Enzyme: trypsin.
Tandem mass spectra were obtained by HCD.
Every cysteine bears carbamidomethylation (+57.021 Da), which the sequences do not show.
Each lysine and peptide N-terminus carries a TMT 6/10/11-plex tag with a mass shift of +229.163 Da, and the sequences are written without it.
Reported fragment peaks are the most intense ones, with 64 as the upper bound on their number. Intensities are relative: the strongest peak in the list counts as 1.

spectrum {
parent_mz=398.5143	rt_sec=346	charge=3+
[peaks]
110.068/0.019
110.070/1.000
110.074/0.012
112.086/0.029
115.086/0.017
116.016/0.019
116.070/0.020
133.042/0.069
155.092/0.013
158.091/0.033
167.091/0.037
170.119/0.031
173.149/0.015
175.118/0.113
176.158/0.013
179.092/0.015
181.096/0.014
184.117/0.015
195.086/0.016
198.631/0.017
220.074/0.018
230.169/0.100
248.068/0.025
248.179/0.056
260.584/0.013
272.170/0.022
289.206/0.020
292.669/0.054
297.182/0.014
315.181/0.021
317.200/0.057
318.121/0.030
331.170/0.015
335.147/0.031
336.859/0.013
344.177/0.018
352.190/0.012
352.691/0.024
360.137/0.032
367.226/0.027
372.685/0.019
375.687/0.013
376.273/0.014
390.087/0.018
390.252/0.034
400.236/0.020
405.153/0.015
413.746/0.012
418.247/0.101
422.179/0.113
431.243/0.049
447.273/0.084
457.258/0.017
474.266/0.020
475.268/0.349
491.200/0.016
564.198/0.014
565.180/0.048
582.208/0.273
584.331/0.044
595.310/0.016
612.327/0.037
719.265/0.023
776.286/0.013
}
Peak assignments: 110.07 immonium H, 112.09 immonium R-NH3, 133.04 immonium C(cam), 158.09 y(1)-NH3, 167.09 GH-CO internal, 175.12 y(1), 195.09 GH internal, 220.07 CS-CO internal, 230.17 intact tag, 248.07 CS internal, 289.21 a(1), 317.20 b(1), 318.12 y(2)-NH3, 335.15 y(2), 360.14 y(5)++, 390.25 a(2), 400.24 b(2)-H2O, 405.15 y(3)-NH3, 418.25 b(2), 422.18 y(3), 447.27 a(3), 457.26 b(3)-H2O, 475.27 b(3), 564.20 y(4)-H2O, 565.18 y(4)-NH3, 582.21 y(4), 584.33 a(4), 612.33 b(4), 719.27 y(5), 776.29 y(6)
Proposed peptide: STGHCSCR
How sure: confident
Also possible: none
Theoretical neutral mass: 1192.5280 Da | Mass error: -5.8 ppm | Share of listed intensity explained: 80%